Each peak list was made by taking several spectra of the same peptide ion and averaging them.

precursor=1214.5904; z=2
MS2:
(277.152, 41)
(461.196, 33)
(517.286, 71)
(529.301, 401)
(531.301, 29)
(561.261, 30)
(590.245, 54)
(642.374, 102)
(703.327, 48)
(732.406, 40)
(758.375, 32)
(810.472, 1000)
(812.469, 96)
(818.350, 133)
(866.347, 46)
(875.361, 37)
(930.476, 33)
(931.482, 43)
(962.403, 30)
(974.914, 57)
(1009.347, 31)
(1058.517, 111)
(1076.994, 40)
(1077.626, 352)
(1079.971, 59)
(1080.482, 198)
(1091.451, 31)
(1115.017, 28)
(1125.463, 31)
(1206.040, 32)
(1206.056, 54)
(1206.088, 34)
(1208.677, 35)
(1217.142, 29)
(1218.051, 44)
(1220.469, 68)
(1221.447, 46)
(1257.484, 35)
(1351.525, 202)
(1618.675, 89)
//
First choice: LSMEELDGSEEMPGIPALPVSAR
Confidence: 99%
Next best: none found
Chemical formula: C103H170N26O37S2 | Calculated monoisotopic mass: 2427.1662 Da | Share of listed intensity explained: 68% | Bond coverage: 12 of 22
Peaks accounted for: [(461.196, "b4+"), (529.301, "y5+"), (590.245, "b5+"), (642.374, "y6+"), (703.327, "b6+"), (810.472, "y8+"), (818.350, "b7+"), (875.361, "b8+"), (962.403, "b9+"), (1077.626, "y11+"), (1091.451, "b10+"), (1206.088, "precursor-NH3++"), (1208.677, "y12+"), (1220.469, "b11+"), (1351.525, "b12+"), (1618.675, "b15+")]

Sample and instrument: Organism(s): Zea mays. The fragmentation method was CID.